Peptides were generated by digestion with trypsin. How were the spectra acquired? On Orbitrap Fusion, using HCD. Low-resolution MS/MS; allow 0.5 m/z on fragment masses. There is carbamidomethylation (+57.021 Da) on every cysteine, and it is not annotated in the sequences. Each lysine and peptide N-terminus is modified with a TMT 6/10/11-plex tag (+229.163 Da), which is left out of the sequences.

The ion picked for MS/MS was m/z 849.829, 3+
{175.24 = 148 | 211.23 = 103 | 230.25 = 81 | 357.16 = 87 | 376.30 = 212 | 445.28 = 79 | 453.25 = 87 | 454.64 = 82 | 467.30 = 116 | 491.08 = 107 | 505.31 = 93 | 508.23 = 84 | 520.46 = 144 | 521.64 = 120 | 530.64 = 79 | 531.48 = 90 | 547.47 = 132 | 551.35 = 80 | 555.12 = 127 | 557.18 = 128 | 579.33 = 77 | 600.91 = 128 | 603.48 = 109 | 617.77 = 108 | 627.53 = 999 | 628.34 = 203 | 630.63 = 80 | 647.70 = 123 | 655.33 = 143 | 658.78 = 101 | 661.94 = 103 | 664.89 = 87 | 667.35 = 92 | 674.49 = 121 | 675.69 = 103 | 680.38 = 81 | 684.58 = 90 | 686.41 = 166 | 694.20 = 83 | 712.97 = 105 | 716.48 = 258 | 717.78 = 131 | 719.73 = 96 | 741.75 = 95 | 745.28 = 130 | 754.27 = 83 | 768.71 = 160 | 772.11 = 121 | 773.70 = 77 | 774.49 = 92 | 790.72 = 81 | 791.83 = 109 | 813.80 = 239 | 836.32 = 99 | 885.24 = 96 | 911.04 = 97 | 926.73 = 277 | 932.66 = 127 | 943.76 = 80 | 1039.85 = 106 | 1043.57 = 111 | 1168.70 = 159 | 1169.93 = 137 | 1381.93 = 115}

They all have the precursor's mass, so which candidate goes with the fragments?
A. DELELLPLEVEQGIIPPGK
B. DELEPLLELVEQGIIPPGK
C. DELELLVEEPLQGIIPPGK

DELEPLLELVEQGIIPPGK, listed as B.

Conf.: 98%
Peaks accounted for: 627.53 y4, 926.73 b6, 716.48 b4, 376.30 y1, 628.34 y4 13C, 1168.70 b8, 1039.85 b7, 530.64 y3